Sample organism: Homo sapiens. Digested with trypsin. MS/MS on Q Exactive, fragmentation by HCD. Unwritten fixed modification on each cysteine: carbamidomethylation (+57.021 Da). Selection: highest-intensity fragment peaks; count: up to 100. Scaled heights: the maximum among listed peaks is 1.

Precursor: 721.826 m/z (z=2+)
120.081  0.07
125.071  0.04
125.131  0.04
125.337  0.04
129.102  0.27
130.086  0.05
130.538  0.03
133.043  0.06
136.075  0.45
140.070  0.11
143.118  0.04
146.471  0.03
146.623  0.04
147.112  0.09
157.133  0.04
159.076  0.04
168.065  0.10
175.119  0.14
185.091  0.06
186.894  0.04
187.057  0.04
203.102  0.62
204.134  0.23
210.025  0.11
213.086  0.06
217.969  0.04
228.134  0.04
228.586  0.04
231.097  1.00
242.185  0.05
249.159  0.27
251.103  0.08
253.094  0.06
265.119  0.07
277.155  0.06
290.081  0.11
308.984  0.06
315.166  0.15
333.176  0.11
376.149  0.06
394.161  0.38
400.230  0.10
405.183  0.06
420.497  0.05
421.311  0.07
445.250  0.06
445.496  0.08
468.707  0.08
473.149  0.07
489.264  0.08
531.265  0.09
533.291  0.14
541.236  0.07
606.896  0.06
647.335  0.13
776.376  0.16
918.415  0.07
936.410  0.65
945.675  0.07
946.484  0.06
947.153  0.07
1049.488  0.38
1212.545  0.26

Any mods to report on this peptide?
No, nothing to report.

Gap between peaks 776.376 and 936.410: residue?
gap=160.034; residue=cysteine (C) with carbamidomethylation; residue mass=160.031

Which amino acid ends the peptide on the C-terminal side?
K, lysine.

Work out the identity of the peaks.
y1 +K = 147.11, y2 +G = 204.13, y3 +E = 333.18, y5 +SL = 533.29, y6 +N = 647.34, y7 +E = 776.38, y8 +C = 936.41, y8²⁺ = 468.71, y9 +L = 1049.49, y10 +Y = 1212.55, b2 +TE = 231.10, b3 +Y = 394.16, y1-H2O = 129.10, y1-NH3 = 130.09, y3-H2O = 315.17, b2-H2O = 213.09, b3-H2O = 376.15, a2 = 203.10, int. YL-CO = 249.16, int. YL = 277.16, int. CE = 290.08, imm. C(cam) = 133.04, imm. Y = 136.08

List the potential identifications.
TEYLCENSLEGK (confidence 99%)